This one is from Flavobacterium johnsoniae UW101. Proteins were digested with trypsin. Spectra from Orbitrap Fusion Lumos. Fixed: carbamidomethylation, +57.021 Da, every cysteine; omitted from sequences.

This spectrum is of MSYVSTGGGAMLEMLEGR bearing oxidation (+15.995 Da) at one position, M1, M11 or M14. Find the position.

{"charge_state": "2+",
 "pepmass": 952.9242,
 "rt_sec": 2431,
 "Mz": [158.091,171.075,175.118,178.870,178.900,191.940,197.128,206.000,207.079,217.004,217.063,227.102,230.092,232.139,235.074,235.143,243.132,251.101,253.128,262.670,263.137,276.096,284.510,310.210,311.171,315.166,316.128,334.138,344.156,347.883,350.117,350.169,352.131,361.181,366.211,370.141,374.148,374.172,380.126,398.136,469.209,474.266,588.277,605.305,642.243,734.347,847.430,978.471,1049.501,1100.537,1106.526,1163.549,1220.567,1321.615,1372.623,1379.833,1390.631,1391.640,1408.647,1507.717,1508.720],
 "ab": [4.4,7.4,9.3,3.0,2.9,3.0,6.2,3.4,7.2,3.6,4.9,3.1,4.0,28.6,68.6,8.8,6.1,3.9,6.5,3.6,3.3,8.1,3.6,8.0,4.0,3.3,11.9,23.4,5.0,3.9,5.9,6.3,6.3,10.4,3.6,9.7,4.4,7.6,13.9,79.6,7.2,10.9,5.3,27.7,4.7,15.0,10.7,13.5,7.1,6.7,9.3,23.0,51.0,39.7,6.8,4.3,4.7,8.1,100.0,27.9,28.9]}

Checked against b2 at 235.074, b3 at 398.136 and y14 at 1408.647: M1 fits, no fit for M11. Looking at b2 at 235.074, b3 at 398.136 and y14 at 1408.647, the match is with M1, not with M14. Site assignment: M1 (M[+15.9949]SYVSTGGGAMLEMLEGR).

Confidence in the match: confident
Ions assigned: 158.091 = y1-NH3, 171.075 = b2-CH4SO, 175.118 = y1, 207.079 = a2, 217.063 = b2-H2O, 232.139 = y2, 235.074 = b2, 235.143 = YV-CO internal, 243.132 = LE internal, 251.101 = SY internal, 263.137 = YV internal, 334.138 = b3-CH4SO, 344.156 = y3-NH3, 350.169 = SYV internal, 361.181 = y3, 370.141 = a3, 374.172 = MLE internal, 380.126 = b3-H2O, 398.136 = b3, 474.266 = y4, 588.277 = y5-NH3, 605.305 = y5, 734.347 = y6, 847.430 = y7, 978.471 = y8, 1049.501 = y9, 1106.526 = y10, 1163.549 = y11, 1220.567 = y12, 1321.615 = y13, 1390.631 = y14-H2O, 1408.647 = y14, 1507.717 = y15, 1508.720 = y15 13C